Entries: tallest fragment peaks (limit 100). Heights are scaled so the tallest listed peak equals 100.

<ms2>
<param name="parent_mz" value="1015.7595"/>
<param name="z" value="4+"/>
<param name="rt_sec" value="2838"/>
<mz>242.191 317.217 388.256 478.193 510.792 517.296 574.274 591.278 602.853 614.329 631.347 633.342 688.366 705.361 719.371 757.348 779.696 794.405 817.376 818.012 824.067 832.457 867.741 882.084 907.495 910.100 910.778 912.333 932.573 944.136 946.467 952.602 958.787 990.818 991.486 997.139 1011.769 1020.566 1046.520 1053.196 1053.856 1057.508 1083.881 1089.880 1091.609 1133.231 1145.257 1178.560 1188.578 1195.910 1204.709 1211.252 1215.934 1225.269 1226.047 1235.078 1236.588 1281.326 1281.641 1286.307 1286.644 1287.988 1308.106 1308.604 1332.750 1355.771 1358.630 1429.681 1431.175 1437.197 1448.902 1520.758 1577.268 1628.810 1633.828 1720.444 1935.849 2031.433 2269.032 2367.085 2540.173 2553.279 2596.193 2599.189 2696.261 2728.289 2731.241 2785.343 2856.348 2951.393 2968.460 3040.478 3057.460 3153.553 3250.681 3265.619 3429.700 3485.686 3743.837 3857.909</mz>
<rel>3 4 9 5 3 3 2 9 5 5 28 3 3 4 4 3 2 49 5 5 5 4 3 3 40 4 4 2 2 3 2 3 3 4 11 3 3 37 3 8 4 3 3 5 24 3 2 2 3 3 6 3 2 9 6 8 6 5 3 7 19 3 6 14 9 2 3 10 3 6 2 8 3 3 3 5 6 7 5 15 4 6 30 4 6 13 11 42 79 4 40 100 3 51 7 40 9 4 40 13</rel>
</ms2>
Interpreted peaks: -
Leading candidate: no confident match
Measured neutral mass: 4059.009 Da

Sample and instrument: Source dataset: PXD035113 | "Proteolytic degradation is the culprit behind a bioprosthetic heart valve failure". The sample originates from Homo sapiens. The protease used was trypsin. Acquired on maXis.